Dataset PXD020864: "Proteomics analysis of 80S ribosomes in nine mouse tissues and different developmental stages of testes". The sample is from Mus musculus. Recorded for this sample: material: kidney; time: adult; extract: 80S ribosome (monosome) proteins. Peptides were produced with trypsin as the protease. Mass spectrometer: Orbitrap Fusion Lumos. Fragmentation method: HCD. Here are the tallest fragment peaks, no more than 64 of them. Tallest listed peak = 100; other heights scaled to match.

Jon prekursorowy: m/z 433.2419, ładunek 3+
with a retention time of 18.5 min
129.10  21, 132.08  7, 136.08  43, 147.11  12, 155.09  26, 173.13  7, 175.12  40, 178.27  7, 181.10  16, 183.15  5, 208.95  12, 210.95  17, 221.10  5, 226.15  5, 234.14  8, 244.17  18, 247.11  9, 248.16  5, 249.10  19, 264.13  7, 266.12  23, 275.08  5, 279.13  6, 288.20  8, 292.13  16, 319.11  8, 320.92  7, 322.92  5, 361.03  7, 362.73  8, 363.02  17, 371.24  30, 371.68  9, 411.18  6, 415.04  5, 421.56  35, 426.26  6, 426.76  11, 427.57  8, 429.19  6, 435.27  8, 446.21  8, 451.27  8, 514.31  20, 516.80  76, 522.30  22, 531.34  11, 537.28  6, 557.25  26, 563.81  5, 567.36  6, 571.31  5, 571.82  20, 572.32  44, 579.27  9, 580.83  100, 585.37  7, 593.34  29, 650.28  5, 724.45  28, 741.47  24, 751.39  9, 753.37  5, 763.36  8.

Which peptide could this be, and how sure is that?
HQYQPLSLRR - near certain

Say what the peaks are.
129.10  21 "none", 132.08  7 "none", 136.08  43 "Imm-Y", 147.11  12 "none", 155.09  26 "none", 173.13  7 "none", 175.12  40 "y1", 178.27  7 "none", 181.10  16 "none", 183.15  5 "none", 208.95  12 "none", 210.95  17 "none", 221.10  5 "none", 226.15  5 "none", 234.14  8 "none", 244.17  18 "none", 247.11  9 "none", 248.16  5 "none", 249.10  19 "b2-NH3", 264.13  7 "internal-QY-CO", 266.12  23 "b2", 275.08  5 "none", 279.13  6 "b4++", 288.20  8 "none", 292.13  16 "internal-QY", 319.11  8 "none", 320.92  7 "none", 322.92  5 "none", 361.03  7 "none", 362.73  8 "y6-NH3++", 363.02  17 "none", 371.24  30 "y6++", 371.68  9 "none", 411.18  6 "b3-H2O", 415.04  5 "none", 421.56  35 "none", 426.26  6 "y7-H2O++", 426.76  11 "y7-NH3++", 427.57  8 "none", 429.19  6 "b3", 435.27  8 "y7++", 446.21  8 "none", 451.27  8 "none", 514.31  20 "y4-NH3", 516.80  76 "y8++", 522.30  22 "none", 531.34  11 "none", 537.28  6 "none", 557.25  26 "b4", 563.81  5 "none", 567.36  6 "internal-PLSLR", 571.31  5 "none", 571.82  20 "y9-H2O++", 572.32  44 "y9-NH3++", 579.27  9 "none", 580.83  100 "y9++", 585.37  7 "none", 593.34  29 "none", 650.28  5 "none", 724.45  28 "y6-NH3", 741.47  24 "y6", 751.39  9 "none", 753.37  5 "none", 763.36  8 "none".
Likely also present: NC[+57.0215]AAYLR (2+, m/z 434.21): b2 275.08, y2 288.20, y3 451.27, y4 522.30, y5 593.34, y6 753.37